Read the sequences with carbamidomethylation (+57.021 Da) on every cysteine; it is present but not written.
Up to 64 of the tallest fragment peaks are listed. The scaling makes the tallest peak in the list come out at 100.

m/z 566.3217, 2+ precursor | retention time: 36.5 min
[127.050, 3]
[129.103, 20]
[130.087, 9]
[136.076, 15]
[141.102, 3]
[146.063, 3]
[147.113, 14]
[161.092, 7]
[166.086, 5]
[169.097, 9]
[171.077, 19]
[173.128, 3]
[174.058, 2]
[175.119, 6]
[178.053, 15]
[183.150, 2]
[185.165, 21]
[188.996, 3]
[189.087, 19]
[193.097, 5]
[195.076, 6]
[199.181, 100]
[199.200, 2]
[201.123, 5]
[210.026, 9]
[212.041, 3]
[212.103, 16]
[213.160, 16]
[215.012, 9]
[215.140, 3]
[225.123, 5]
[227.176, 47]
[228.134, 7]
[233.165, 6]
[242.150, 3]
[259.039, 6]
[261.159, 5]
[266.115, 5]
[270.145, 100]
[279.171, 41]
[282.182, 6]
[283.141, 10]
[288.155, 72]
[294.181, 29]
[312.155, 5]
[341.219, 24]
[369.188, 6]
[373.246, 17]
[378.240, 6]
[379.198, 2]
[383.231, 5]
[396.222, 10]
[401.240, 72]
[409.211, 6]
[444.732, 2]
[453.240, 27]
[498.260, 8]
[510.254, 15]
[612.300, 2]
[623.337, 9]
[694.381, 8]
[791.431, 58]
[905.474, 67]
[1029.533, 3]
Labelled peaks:
mz,ion
147.113,y1 +K
294.181,y2 +F
409.211,y3 +D
510.254,y4 +T
623.337,y5 +L
694.381,y6 +A
791.431,y7 +P
396.222,y7++
905.474,y8 +N
453.240,y8++
227.176,b2 +LI
341.219,b3 +N
129.103,y1-H2O
130.087,y1-NH3
444.732,y8-NH3++
199.181,a2
141.102,int. PA-CO
169.097,int. PA
212.103,int. NP
215.140,int. LT
228.134,int. IN
282.182,int. PAL
283.141,int. NPA
383.231,int. PALT
498.260,int. PALTD
Likeliest peptide: LINPALTDFK
Probability: 99%
Formula: C53H86N12O15; Calculated mass: 1130.6336 Da; Bonds covered: 8 of 9; Source protein: ATP synthase peripheral stalk subunit OSCP, mitochondrial (atp5po, Q54RA8); Species: Dictyostelium discoideum; Observed mass: 1130.629 Da; Residues whose order the peaks leave open: none

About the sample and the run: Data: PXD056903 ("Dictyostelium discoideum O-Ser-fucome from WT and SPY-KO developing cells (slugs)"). Taxon: Dictyostelium discoideum. Recorded for this sample: strain: AX3; genotype: wild type; treatment: immunoprecipitation with anti-O-Ser-fucose antibody; extract: anti-FOS immunoprecipitate. Digestion enzyme: trypsin. Instrument: Q Exactive Plus (fragmentation by HCD).